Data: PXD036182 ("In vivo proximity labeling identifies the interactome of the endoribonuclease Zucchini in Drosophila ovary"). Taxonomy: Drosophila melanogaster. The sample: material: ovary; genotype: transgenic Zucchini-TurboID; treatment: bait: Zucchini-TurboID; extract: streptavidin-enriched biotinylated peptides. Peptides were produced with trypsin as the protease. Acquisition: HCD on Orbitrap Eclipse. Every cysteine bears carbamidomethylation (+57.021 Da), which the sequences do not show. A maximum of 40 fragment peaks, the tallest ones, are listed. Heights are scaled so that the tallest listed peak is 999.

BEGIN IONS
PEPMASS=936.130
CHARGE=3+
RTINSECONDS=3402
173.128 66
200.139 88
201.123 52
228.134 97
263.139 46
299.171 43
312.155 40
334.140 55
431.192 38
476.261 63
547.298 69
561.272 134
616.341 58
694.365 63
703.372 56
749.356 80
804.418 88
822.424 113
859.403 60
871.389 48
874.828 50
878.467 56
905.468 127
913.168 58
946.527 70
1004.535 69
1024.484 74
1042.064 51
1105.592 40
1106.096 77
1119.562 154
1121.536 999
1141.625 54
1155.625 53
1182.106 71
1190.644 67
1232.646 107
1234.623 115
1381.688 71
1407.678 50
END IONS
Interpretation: EVKPGFESTVSYTFLPSDQFAGRPF
Probability correct: 90%
Calculated mass: 2805.3650 Da
Explained intensity: 51%
Measured neutral mass: 2805.368 Da
Termini: one end was not made by the enzyme
Residues the ladder does not order: E1-T13, S17-D18, G22-R23, P24-F25
Ion assignments: {"a2": 201.123, "y2": 263.139, "int GFE": 334.140, "int PGFE": 431.192, "y4": 476.261, "y5": 547.298, "y10²⁺": 561.272, "y6": 694.365, "y7": 822.424, "y9": 1024.484, "y10": 1121.536, "y11": 1234.623, "y12": 1381.688, "b13-H2O": 1407.678}